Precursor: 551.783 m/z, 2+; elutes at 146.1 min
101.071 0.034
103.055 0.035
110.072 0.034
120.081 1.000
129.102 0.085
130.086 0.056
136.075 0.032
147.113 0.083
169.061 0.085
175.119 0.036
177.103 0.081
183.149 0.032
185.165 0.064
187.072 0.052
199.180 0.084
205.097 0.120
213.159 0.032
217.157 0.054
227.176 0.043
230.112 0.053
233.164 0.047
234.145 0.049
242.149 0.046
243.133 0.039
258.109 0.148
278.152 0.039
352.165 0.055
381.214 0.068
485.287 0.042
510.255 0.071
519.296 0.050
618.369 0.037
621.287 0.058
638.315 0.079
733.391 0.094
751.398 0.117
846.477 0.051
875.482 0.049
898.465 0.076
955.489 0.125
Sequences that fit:
#1 FGFLQEFSK (very high, 99%)
Calculated monoisotopic mass: 1101.5495 Da; Matched intensity: 73%; Source protein: Contactin-2 (CNTN2, Q02246); Position in protein: 129-137; Species: Homo sapiens
What each peak is: 101.071 = immonium Q, 120.081 = immonium F, 129.102 = y1-H2O, 130.086 = y1-NH3, 147.113 = y1, 177.103 = a2, 205.097 = b2, 230.112 = int(QE-CO), 234.145 = y2, 242.149 = int(LQ), 258.109 = int(QE), 352.165 = b3, 381.214 = y3, 510.255 = y4, 621.287 = y5-NH3, 638.315 = y5, 733.391 = y6-H2O, 751.398 = y6, 898.465 = y7, 955.489 = y8

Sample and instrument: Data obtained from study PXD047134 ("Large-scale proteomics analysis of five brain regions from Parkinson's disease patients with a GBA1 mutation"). This one is from Homo sapiens. Recorded for this sample: material: brain tissue; clinical group: control. Proteins were proteolysed with trypsin. Mass spectrometer Q Exactive HF, fragmentation HCD.